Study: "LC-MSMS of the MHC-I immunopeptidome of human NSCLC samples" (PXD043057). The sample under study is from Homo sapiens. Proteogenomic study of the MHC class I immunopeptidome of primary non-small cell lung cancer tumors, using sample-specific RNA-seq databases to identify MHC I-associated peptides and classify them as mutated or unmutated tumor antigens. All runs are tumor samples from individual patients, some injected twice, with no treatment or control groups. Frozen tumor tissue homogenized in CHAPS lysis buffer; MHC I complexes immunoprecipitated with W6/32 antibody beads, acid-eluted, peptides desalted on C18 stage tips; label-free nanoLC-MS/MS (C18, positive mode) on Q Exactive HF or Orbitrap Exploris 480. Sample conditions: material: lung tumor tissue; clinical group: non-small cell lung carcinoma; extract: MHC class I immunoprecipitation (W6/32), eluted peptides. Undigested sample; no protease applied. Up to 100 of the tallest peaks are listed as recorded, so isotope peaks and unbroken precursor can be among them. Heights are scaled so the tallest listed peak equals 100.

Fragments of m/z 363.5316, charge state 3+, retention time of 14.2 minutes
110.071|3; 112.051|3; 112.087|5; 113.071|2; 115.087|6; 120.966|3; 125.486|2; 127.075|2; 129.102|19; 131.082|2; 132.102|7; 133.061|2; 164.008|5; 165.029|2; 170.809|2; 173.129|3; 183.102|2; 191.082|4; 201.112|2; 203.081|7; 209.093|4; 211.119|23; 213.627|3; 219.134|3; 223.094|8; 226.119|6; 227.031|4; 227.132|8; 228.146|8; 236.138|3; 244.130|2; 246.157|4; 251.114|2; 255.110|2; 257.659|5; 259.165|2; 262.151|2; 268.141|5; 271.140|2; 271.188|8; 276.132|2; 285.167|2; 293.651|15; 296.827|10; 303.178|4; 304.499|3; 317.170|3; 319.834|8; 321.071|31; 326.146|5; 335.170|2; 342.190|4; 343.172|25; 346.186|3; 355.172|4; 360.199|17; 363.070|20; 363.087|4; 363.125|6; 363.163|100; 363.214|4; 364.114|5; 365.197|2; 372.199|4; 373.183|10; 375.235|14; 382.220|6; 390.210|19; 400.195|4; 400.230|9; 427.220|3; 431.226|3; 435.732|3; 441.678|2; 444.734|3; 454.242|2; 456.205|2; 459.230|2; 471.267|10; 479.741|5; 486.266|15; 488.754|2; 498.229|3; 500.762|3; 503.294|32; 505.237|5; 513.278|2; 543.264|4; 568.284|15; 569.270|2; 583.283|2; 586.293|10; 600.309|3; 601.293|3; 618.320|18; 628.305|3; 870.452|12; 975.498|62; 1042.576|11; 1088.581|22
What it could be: {"ARDKDQRSL": "very high"}
Mods: none; Chemical formula: C43H77N17O16; Precursor mass error: -0.4 ppm; Intensity explained: 36%; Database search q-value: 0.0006; From protein: DCN1-like protein 5 (DCUN1D5, Q9BTE7); Residues: 149-157; Species: Homo sapiens; Measured neutral mass: 1087.573 Da
Peaks accounted for:
mz,ion
112.087,immonium R-17
132.102,y(1)
211.119,b(2)-17
219.134,y(2)
227.132,b(4)-18^2+
228.146,b(2)
236.138,b(4)^2+
293.651,b(5)^2+
326.146,b(3)-17
343.172,b(3)
365.197,y(6)-17^2+
372.199,int QRS
375.235,y(3)
400.195,int DQR
400.230,int RDK
427.220,b(7)-17^2+
431.226,y(7)^2+
435.732,b(7)^2+
454.242,b(4)-17
471.267,b(4)
486.266,y(4)-17
500.762,y(8)-17^2+
503.294,y(4)
568.284,b(5)-18
569.270,b(5)-17
586.293,b(5)
600.309,y(5)-18
601.293,y(5)-17
618.320,y(5)
870.452,b(7)
1088.581,parent